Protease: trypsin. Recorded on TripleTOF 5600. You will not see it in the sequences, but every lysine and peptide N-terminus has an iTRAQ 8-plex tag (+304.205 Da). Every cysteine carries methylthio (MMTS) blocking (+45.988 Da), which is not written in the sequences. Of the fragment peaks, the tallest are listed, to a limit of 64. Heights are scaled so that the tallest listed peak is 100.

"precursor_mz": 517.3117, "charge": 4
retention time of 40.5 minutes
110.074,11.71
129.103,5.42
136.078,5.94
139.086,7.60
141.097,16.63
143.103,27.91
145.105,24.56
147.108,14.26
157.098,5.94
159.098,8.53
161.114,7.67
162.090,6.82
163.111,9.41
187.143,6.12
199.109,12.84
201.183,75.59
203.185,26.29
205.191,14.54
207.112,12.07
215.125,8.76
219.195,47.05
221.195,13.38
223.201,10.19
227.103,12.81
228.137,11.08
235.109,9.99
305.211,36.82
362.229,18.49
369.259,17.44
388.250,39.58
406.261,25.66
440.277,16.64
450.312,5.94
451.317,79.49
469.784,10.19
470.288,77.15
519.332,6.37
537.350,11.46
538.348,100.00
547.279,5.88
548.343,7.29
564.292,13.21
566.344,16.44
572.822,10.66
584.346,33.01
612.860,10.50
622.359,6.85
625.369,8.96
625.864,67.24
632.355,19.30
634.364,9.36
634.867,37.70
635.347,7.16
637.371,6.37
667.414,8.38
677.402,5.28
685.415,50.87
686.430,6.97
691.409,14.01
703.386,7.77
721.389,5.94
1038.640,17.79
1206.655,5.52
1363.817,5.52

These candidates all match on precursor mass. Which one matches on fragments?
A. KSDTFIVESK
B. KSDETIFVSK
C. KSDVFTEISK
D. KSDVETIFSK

D.

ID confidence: almost certain
Interpreted peaks: 207.112 -> FS-CO internal; 235.109 -> FS internal; 305.211 -> whole tag; 369.259 -> b1++; 451.317 -> y1; 470.288 -> b3++; 538.348 -> y2; 584.346 -> b5++; 625.864 -> b6-H2O++; 634.867 -> b6++; 685.415 -> y3; 691.409 -> b7++; 1038.640 -> b4